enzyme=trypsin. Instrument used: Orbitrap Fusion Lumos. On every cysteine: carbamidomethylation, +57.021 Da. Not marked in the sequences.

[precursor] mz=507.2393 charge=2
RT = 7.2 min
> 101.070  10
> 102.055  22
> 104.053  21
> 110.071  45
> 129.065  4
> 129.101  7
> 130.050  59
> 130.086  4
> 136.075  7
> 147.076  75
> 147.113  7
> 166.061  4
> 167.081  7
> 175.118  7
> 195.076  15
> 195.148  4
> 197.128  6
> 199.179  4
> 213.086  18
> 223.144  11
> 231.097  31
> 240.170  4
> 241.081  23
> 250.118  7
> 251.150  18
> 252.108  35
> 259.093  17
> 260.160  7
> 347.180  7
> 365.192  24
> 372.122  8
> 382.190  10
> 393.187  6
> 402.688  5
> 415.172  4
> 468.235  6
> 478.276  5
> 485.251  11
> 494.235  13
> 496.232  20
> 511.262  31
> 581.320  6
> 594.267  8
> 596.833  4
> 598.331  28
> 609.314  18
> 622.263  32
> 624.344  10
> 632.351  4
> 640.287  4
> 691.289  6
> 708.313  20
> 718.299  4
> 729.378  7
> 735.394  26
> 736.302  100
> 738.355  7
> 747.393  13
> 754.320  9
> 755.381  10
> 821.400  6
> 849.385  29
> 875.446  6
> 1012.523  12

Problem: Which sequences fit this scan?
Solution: EEMIHNLQ (0.99)

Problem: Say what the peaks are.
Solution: 101.070 [immonium Q], 102.055 [a1], 104.053 [immonium M], 110.071 [immonium H], 129.065 [y1-H2O], 130.050 [y1-NH3], 147.076 [y1], 231.097 [a2], 241.081 [b2-H2O], 251.150 [internal IH], 252.108 [internal HN], 259.093 [b2], 260.160 [y2], 365.192 [internal IHN], 372.122 [b3-H2O], 382.190 [internal MIH], 478.276 [internal IHNL], 494.235 [y4-NH3], 496.232 [internal MIHN], 511.262 [y4], 622.263 [b5-H2O], 624.344 [y5], 736.302 [b6-H2O], 738.355 [y6-NH3], 754.320 [b6], 755.381 [y6], 849.385 [b7-H2O]

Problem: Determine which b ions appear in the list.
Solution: b2 and b6.

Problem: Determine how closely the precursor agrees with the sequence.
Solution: Calc. m/z 507.2397, error -0.7 ppm.

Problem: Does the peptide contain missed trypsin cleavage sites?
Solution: No missed cleavages.

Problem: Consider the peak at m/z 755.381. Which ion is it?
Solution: What appears at m/z 755.381 is y6, namely the last 6 residues (MIHNLQ), charge 1+.